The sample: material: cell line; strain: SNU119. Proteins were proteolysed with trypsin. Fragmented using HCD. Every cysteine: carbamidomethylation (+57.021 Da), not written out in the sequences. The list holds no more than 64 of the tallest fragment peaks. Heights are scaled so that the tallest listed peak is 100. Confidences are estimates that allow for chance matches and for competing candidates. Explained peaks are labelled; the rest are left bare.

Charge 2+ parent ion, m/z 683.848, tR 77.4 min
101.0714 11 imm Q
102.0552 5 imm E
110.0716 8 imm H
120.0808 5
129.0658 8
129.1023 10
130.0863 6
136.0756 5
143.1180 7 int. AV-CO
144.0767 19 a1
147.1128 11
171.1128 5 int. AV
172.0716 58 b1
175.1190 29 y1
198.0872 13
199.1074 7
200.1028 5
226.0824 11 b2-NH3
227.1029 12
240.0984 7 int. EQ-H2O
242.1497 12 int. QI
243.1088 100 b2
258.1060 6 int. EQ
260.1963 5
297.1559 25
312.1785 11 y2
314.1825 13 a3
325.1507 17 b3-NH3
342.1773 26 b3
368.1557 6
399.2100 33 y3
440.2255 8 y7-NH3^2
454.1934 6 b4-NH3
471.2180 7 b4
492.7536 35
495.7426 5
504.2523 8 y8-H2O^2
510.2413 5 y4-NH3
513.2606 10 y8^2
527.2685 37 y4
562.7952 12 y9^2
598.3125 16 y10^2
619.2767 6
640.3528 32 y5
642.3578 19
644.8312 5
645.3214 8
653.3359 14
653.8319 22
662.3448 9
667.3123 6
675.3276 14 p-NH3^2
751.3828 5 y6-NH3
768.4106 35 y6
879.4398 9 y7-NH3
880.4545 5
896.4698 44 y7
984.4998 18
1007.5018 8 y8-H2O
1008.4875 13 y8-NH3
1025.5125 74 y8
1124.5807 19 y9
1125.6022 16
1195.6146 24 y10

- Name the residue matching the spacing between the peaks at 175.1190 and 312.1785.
  The gap equals 137.0595 and corresponds to histidine (H), which has a residue mass of 137.0589.

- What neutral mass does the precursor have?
  Applying (m/z − 1.00728) × 2 yields 1365.681 Da.

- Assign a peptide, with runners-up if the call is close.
  (+43.01)-QAVEQQIQSHR [secure, 99%]

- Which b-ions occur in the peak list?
  b1, b2, b3 and b4.